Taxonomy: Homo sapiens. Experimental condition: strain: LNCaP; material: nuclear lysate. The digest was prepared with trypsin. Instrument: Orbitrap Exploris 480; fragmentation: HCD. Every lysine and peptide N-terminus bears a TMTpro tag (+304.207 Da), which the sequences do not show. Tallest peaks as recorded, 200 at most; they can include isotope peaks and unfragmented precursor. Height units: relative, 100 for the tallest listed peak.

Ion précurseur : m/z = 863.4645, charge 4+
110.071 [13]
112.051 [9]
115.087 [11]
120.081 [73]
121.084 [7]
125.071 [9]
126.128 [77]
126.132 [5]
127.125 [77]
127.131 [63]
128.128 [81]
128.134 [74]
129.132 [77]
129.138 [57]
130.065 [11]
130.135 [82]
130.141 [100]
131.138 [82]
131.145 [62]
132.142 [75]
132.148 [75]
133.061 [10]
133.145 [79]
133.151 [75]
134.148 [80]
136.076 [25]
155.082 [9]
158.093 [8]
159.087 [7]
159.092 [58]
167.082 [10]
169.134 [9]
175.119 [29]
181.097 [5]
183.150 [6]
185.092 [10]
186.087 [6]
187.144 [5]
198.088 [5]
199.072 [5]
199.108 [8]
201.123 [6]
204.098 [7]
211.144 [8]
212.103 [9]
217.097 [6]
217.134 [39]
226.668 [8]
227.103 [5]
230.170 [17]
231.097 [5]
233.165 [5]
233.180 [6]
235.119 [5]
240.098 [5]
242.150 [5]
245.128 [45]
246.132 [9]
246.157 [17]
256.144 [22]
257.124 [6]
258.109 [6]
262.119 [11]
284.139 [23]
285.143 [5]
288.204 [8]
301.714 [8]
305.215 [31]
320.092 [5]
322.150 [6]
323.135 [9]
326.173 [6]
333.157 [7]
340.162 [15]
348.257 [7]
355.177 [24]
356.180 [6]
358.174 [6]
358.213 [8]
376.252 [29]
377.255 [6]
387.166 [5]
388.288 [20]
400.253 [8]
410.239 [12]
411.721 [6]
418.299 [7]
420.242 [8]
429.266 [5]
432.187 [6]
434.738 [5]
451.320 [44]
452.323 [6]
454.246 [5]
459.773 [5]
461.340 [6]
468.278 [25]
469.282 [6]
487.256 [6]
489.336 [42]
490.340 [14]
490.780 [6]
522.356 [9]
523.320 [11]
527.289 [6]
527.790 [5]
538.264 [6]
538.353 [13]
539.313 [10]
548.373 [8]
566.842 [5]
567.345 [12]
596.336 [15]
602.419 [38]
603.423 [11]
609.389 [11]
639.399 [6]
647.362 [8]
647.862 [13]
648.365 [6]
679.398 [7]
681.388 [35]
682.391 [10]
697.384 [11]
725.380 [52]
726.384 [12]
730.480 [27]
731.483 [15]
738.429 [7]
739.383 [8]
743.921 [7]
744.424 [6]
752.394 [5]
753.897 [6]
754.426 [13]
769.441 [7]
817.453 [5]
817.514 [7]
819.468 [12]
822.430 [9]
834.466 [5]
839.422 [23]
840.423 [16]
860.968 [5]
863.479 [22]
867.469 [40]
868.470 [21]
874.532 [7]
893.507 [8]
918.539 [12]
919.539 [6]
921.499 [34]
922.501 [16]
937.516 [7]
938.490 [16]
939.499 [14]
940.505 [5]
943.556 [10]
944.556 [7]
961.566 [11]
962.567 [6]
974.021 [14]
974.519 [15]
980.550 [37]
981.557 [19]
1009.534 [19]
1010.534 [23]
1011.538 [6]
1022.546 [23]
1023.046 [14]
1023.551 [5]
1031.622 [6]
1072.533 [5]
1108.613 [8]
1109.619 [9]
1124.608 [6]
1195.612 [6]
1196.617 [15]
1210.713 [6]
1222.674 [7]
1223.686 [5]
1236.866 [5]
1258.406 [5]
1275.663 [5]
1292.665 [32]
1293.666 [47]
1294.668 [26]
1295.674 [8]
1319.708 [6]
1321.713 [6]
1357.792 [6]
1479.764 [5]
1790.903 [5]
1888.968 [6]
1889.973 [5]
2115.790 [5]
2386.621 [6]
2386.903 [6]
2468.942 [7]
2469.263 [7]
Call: YAGEPVPFIEPPESFEFYAQQLRK, fairly confident
Modified residues: only the fixed ones; Chemical formula: C151[13C]14H242N32[15N]4O44; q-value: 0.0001; Source protein: Leucine-rich PPR motif-containing protein, mitochondrial (LRPPRC, P42704); Organism: Homo sapiens; Measured neutral mass: 3449.829 Da; Order not shown by the fragments: P7-E10, P12-E13, Y18-R23
Peak labels: 130.141 reporter, 131.138 reporter, 130.135 reporter, 128.128 reporter, 134.148 reporter, 133.145 reporter, 126.128 reporter, 129.132 reporter, 127.125 reporter, 133.151 reporter, 132.142 reporter, 132.148 reporter, 128.134 reporter, 120.081 F immonium, 127.131 reporter, 131.145 reporter, 129.138 reporter, 725.380 b4, 451.320 y1, 921.499 b6, 305.215 whole tag, 136.076 Y immonium, 468.278 b1, 1022.546 y14^2, 922.501 b6+i, 596.336 b3, 974.519 y13^2+i, 974.021 y13^2, 1023.046 y14^2+i, 726.384 b4+i, 697.384 a4, 539.313 b2, 822.430 b5, 893.507 a6, 358.213 int PFI, 679.398 y8^2, 121.084 F immonium+i, 743.921 y9^2, 469.282 b1+i, 258.109 int AGE, 452.323 y1+i, 744.424 y9^2+i, 487.256 int PFIE, 1210.713 y7, 1357.792 y8, 326.173 int EPV, 1023.551 y14^2+2i, 860.968 y11^2, 126.132 reporter, 817.453 y10^2, 240.098 int AGE-H2O